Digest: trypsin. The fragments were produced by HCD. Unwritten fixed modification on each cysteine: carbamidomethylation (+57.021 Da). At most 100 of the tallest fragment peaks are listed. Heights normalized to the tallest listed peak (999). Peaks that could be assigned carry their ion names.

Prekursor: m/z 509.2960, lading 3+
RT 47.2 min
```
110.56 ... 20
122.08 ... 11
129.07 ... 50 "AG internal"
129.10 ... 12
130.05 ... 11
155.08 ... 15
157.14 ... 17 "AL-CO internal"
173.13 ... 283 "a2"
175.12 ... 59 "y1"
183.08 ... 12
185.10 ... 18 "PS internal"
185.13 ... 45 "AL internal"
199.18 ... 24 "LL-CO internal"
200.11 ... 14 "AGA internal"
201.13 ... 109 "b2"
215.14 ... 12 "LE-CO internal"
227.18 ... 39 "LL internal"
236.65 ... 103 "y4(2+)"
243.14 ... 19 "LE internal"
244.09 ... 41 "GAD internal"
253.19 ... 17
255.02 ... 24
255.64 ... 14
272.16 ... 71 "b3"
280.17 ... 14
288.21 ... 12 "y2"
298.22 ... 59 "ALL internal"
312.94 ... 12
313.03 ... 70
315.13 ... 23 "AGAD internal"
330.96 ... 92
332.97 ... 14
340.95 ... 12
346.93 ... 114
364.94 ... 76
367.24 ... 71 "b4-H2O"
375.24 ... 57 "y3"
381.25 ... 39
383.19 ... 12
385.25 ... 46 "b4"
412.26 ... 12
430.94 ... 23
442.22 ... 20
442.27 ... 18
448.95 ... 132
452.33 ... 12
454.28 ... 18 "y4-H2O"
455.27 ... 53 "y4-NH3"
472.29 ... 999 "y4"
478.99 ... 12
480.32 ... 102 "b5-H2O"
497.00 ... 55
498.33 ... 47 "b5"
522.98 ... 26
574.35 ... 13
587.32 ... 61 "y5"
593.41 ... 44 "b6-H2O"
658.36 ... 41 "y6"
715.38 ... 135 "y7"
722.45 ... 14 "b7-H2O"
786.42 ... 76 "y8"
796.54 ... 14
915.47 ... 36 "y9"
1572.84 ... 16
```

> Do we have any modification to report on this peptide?
The answer is no.

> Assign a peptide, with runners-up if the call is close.
TVALLLEAGADPSLR
Confidence in the match: 99%
Next best: nothing close

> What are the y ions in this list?
y1, y2, y3, y4, y5, y6, y7, y8 and y9.

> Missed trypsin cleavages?
Count: 0.